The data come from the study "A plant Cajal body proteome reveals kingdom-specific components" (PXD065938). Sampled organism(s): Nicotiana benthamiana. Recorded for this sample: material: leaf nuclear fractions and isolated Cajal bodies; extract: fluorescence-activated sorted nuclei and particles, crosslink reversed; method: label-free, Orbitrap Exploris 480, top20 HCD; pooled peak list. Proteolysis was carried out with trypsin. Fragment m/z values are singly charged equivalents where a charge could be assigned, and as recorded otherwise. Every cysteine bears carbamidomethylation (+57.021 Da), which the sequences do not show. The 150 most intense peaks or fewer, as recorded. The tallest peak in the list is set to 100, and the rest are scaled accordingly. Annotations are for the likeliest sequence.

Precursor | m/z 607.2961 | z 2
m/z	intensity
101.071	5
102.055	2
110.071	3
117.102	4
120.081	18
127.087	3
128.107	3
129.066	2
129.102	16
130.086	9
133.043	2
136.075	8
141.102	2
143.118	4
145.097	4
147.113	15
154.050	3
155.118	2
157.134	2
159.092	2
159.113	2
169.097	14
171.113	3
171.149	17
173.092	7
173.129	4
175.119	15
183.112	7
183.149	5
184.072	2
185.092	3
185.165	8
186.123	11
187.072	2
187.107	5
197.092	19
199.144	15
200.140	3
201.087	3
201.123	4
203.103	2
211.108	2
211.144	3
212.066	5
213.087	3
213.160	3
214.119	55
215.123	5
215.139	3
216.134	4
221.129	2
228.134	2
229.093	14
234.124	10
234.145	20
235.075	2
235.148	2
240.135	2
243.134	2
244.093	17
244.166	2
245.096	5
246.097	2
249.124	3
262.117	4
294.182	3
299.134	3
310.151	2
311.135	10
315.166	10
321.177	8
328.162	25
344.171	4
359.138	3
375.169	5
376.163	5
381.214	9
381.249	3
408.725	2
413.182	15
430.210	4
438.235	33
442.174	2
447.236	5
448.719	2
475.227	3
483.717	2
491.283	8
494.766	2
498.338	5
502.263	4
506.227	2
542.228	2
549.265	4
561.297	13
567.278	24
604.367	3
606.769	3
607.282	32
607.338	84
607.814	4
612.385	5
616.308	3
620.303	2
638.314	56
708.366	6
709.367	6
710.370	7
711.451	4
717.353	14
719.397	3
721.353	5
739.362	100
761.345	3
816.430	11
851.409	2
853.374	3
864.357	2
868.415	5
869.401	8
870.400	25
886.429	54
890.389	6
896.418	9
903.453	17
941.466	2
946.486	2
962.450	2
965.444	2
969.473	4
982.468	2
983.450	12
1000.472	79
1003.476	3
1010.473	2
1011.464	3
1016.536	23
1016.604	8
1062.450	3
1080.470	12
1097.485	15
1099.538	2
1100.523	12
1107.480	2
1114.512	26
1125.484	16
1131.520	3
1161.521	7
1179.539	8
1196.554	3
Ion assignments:
  102.055 imm. E
  120.081 imm. F
  129.102 y1-H2O
  130.086 y1-NH3
  145.097 int. TA-CO
  147.113 y1
  173.092 int. TA
  186.123 a2
  187.072 int. EG
  197.092 b2-NH3
  201.087 int. AE
  214.119 b2
  215.123 b2 iso1
  216.134 y2-H2O
  221.129 int. FT-CO
  229.093 int. NN
  234.124 int. NF-CO
  234.145 y2
  235.148 y2 iso1
  249.124 int. FT
  262.117 int. NF
  310.151 b3-H2O
  311.135 b3-NH3
  328.162 b3
  376.163 int. NNF
  381.214 y3
  438.235 y4
  447.236 a4
  475.227 b4
  549.265 y5-H2O
  567.278 y5
  620.303 y6-H2O
  638.314 y6
  721.353 y7-H2O
  739.362 y7
  868.415 y8-H2O
  869.401 y8-NH3
  886.429 y8
  982.468 y9-H2O
  983.450 y9-NH3
  1000.472 y9
  1097.485 y10-NH3
  1114.512 y10
Top candidate: VNNFTAEGFSK
ID confidence: 0.99
Lower-ranked matches: none
Elemental formula: C54H80N14O18; Calculated mass: 1212.5775 Da; Matched intensity: 51%; Cleavages seen: 10 of 10; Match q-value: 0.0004; Residues the ladder does not order: none